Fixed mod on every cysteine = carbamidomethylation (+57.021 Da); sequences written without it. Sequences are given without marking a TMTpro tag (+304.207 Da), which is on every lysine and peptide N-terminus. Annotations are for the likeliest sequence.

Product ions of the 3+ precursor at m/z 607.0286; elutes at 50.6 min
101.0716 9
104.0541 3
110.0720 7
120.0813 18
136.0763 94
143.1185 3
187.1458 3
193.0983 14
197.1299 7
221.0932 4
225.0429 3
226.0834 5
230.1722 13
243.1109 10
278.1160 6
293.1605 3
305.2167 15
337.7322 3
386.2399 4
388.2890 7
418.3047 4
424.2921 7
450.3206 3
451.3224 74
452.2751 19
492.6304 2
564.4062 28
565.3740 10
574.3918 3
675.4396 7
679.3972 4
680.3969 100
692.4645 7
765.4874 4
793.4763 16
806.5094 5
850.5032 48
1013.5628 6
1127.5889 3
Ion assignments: 451.3224 = y1 +K, 564.4062 = y2 +L, 692.4645 = y3 +Q, 806.5094 = y4 +N, 565.3740 = b2 +FL, 680.3969 = b3 +D, 793.4763 = b4 +I, 850.5032 = b5 +G, 1013.5628 = b6 +Y, 675.4396 = y3-NH3, 424.2921 = a1, 765.4874 = a4, 193.0983 = internal GY-CO, 221.0932 = internal GY, 243.1109 = internal NQ, 278.1160 = internal YN, 101.0716 = immonium Q, 120.0813 = immonium F, 136.0763 = immonium Y, 305.2167 = intact tag
Leading candidate: FLDIGYNQLK (0.99)
Molecular formula: C73[13C]14H137N15[15N]4O22
Monoisotopic mass: 1818.0537 Da
Precursor mass error: +5.7 ppm
Explained intensity: 83%
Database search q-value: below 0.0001
Protein: Leucine-rich repeat transmembrane neuronal protein 1 (Lrrtm1, Q8K377)
Taxon: Mus musculus
Neutral mass: 1818.064 Da
Residues the ladder does not order: F1-L2

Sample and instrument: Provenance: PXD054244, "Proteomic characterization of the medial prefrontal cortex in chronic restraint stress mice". Sample origin: Mus musculus. Recorded for this sample: material: medial prefrontal cortex. Proteins were digested with trypsin. Tandem mass spectra were obtained on Orbitrap Fusion Lumos.